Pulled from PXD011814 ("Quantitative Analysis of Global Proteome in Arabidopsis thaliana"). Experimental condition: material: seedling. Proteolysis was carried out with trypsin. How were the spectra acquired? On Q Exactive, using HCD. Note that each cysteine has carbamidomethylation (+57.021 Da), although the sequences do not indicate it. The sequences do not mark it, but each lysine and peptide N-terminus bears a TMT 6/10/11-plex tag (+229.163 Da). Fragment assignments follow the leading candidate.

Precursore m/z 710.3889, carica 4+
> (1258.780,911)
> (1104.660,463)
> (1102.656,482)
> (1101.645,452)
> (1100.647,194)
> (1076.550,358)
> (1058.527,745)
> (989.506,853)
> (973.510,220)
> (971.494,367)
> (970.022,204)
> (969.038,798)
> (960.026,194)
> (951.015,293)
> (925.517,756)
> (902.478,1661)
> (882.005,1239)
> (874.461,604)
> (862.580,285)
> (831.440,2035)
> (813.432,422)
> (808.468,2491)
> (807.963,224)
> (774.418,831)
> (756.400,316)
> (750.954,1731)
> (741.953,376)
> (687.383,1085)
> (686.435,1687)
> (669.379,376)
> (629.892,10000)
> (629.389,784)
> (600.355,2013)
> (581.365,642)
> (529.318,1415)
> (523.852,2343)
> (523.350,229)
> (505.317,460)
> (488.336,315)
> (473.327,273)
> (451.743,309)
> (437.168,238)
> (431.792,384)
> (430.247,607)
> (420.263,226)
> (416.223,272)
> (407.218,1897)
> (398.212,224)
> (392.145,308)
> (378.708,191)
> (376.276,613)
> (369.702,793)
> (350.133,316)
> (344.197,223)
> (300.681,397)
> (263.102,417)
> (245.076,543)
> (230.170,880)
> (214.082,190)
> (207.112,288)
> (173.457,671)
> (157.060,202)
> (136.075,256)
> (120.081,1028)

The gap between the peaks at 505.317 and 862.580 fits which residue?
Peak-to-peak difference 357.263; matches lysine (K) with a TMT 6/10/11-plex tag, residue mass 357.258.

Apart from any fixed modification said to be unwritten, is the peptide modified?
Nope.

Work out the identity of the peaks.
ion	m/z
imm F	120.081
intact tag	230.170
internal DE	245.076
internal FD	263.102
internal SFD	350.133
y1	376.276
internal FDE	392.145
y7(3+)	420.263
b2	430.247
y3(2+)	431.792
internal SSFD	437.168
y4(2+)	488.336
y2	505.317
y5(2+)	523.852
b3	529.318
y6(2+)	581.365
b4	600.355
y7(2+)	629.892
b5-18	669.379
y8(2+)	686.435
b5	687.383
y9-18(2+)	741.953
y9(2+)	750.954
b6-18	756.400
b6	774.418
y10(2+)	808.468
b7-18	813.432
b7	831.440
y3	862.580
y11(2+)	882.005
b8	902.478
y12(2+)	925.517
y13-18(2+)	960.026
y13(2+)	969.038
b9-18	971.494
b9	989.506
b10-18	1058.527
b10	1076.550
y7	1258.780

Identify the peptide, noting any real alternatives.
AEVASSGASSFDELPDALKEK
Conf.: secure, 99%
Lower-ranked matches: none in contention

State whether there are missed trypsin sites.
Missed cleavages: 1; C-terminal to K19.

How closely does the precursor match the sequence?
Compared with the calculated m/z (710.3890), the error amounts to -0.1 ppm.